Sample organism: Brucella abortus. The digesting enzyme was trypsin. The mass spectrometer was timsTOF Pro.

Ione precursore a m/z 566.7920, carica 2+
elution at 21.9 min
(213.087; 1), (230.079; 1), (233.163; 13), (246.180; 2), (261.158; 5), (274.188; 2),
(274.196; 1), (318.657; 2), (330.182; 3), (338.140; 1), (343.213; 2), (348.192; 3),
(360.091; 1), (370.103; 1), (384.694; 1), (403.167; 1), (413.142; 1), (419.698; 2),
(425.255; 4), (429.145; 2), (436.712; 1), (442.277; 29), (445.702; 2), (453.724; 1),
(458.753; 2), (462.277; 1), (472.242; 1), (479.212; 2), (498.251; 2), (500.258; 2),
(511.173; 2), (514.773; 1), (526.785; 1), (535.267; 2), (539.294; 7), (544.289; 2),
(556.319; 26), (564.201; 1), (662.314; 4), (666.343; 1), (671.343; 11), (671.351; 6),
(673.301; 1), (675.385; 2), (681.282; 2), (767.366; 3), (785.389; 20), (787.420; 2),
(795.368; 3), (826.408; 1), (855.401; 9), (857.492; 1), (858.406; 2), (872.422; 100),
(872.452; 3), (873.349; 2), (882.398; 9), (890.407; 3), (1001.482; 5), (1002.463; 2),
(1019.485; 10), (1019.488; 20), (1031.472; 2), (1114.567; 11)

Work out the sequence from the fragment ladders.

The precursor has m/z 566.7920 and charge 2+, which gives a neutral mass of 1131.569 Da.

y ions in order from the C-terminus, measured from water plus a proton (19.018):
y2 274.188: +255.170 = a gap (could be R + V, in either order)
y4 442.277: +168.089 = a gap (could be A + P, in either order)
y5 556.319: +114.042 = N
y6 671.343: +115.024 = D
y7 785.389: +114.046 = N
y8 872.422: +87.033 = S
y9 1019.488: +147.066 = F
Step from the final y ion to the whole peptide (MH+): 113.09 = L/I

We read the b series from the N-terminus, starting from a proton (1.007):
b2 261.158: +260.151 = a gap (could be F + L/I, in either order)
b3 348.192: +87.034 = S

So far the sequence reads LFSNDN{168.089}{255.170}, with masses in place of the unread parts. L is written for L/I.

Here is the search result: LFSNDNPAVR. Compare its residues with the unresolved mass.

The gap of 168.089 is PA, calculated 168.090.
The gap of 255.170 is VR, calculated 255.170.
The peptide's calculated mass is 1131.567 Da.

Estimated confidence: 99%
Fragment assignments:
- y2, 274.188
- y4, 442.277
- y5, 556.319
- y6, 671.343
- y7, 785.389
- y8, 872.422
- y8(2+), 436.712
- y9, 1019.488
- b2, 261.158
- b3, 348.192
- y4-17, 425.255
- y5-17, 539.294
- y8-17, 855.401
- y9-18, 1001.482
- y9-17, 1002.463
- b3-18, 330.182
- b6-18, 673.301
- a2, 233.163
- ND internal, 230.079